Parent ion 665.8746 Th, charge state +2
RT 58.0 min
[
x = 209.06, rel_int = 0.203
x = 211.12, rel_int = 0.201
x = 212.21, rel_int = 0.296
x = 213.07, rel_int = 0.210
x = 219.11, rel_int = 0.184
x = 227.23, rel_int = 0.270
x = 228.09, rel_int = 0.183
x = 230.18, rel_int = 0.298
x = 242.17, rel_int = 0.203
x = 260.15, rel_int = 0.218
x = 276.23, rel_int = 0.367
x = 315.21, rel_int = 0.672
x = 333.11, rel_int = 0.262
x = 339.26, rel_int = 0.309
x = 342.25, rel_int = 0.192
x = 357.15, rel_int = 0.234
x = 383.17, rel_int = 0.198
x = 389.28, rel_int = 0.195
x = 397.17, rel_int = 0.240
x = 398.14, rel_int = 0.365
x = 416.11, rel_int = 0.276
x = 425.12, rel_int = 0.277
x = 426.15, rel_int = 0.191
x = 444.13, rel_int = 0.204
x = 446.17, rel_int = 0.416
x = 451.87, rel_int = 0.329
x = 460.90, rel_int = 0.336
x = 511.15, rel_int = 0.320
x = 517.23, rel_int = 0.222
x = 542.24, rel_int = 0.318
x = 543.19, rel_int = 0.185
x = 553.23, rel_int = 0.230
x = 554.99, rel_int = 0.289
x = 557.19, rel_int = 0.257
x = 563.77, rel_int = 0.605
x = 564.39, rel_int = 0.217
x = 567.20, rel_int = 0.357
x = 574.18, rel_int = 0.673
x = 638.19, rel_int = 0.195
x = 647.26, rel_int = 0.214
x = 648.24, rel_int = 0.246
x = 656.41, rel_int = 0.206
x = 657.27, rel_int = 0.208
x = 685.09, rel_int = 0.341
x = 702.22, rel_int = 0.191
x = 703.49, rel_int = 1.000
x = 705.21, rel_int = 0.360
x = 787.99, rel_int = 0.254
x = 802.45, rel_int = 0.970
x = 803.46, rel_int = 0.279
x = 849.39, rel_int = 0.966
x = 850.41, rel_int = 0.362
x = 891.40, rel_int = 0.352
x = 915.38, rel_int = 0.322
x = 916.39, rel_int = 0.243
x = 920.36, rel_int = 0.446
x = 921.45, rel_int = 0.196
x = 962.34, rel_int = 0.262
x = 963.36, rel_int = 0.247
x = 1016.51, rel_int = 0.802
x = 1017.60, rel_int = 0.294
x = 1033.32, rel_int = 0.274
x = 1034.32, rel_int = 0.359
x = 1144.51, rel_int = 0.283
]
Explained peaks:
703.49 → y5
802.45 → y6
1016.51 → y8
574.18 → y4
315.21 → b3
446.17 → y3
398.14 → b4-H2O
915.38 → y7
1017.60 → y8 M+1
1144.51 → y9
803.46 → y6 M+1
416.11 → b4
557.19 → y4-NH3
916.39 → y7 M+1
260.15 → y2
242.17 → y2-H2O
Match: SVQTLVEQWLK
Certainty: 99%
PTMs: none | Chemical formula: C61H99N15O18 | Calculated mass: 1329.7293 Da | Precursor mass error: +4.1 ppm | Backbone bonds with an ion: 8 of 10 | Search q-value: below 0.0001 | Measured neutral mass: 1329.735 Da | Residues the ladder does not order: S1-V2, L10-K11

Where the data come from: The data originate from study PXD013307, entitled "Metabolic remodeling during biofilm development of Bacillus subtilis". The analysed material came from Bacillus subtilis subsp. subtilis NCIB 3610 = ATCC 6051 = DSM 10. The sample: strain: NCIB 3610; material: pellicle biofilm cells; time: 28 h. The peptides result from digestion with trypsin. Frag. method: HCD. Expect fragment mass errors of up to 0.5 m/z.